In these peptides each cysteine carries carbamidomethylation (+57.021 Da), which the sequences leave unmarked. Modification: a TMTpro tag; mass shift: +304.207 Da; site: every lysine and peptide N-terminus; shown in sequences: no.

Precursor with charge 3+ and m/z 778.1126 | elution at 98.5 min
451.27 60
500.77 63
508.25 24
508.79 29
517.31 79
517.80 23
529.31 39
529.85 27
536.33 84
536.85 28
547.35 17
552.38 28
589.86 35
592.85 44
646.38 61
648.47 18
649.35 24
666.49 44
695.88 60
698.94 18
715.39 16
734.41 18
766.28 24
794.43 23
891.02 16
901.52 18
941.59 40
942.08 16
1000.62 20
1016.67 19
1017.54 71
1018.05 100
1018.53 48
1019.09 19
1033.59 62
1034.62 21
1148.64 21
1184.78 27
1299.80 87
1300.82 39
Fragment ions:
ion	m/z
y1+	451.27
y7++	517.31
b2+	547.35
y2+	552.38
b8++	592.85
y3-H2O+	648.47
y3-NH3+	649.35
y3+	666.49
b10++	698.94
b4+	715.39
b11++	734.41
y4+	794.43
b14++	891.02
b5+	901.52
b15++	941.59
b6+	1000.62
y7-NH3+	1016.67
y7+	1033.59
y7+ isotope	1034.62
y8+	1148.64
b8+	1184.78
b9+	1299.80
b9+ isotope	1300.82
Putative peptide: EIPAWVALDPAAQNTK [99%]
Mods: only the fixed ones
Calculated mass: 2331.3084 Da
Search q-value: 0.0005

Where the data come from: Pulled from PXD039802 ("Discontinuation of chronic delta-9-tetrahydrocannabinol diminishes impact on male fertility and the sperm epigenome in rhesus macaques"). Sample organism: Macaca mulatta. Sample details: run type: fraction series; material: seminal fluid; mixed conditions: pre-THC, moderate THC, heavy THC and post-discontinuation samples plus pooled reference. For digestion, trypsin was used. Source instrument: Orbitrap Fusion. Low-resolution MS/MS; allow 0.5 m/z on fragment masses.